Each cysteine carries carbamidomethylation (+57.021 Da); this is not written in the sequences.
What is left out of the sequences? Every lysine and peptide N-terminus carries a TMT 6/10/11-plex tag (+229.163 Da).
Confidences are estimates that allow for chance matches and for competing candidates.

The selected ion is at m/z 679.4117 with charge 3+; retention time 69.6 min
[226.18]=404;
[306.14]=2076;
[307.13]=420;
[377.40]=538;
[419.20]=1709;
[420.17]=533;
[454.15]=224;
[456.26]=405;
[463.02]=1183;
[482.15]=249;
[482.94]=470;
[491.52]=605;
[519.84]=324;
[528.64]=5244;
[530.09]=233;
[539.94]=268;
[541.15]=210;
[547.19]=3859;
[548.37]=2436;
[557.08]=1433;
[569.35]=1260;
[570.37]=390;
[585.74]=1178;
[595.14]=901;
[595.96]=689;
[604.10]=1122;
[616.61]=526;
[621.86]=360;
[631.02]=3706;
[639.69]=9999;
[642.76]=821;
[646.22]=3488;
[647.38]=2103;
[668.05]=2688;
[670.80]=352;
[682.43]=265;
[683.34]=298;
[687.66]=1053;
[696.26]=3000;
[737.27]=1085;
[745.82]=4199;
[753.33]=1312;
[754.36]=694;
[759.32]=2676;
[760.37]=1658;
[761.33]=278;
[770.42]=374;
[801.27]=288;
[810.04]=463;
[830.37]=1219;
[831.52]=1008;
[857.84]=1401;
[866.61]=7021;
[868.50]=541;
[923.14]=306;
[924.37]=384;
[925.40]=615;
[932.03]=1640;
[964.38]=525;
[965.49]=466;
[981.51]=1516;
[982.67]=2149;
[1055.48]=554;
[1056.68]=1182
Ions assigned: y2+ +MR (306.14); y3+ +I (419.20); y4+ +Q (547.19); y5+ +V (646.22); y6+ +L (759.32); y7+ +A (830.37); y9+ +PQ (1055.48); y9++ (528.64); y10++ +G (557.08); y11++ +G (585.74); y12++ +N (642.76); b2+ +LI (456.26); b3+ +I (569.35); b4+ +L (682.43); b5+ +A (753.33); b7+ +NG (924.37); b8+ +G (981.51); b10++ +PQ (604.10); b11++ +A (639.69); b12++ +L (696.26); b13++ +V (745.82); b16++ +QIM (932.03); y3+ 13C (420.17); b3+ 13C (570.37); b5+ 13C (754.36); y6+ 13C (760.37)
Top candidate: LIILANGGPQALVQIMR (confidence 99%)
PTMs: only the fixed ones | Elemental formula: C89[13C]4H163N24[15N]O23S | Monoisotopic mass: 2035.2179 Da | Precursor error: -2.3 ppm | Intensity explained: 58% | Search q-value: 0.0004 | Protein match: Junction plakoglobin (JUP, P14923) | Stretches of unproven order: L1-I2, P9-Q10

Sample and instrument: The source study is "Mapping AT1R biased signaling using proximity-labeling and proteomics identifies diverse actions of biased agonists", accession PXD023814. This sample is of Homo sapiens origin. Recorded for this sample: material: cells (streptavidin-enriched proximity-labeled proteins); genotype: doxycycline-inducible AT1R-APEX overexpression; extract: biotin-streptavidin enrichment; method: TMT multiplexed labeling, Orbitrap. Proteolysis was carried out with trypsin. Fragmentation technique: CID. Fragment tolerance: 0.5 m/z.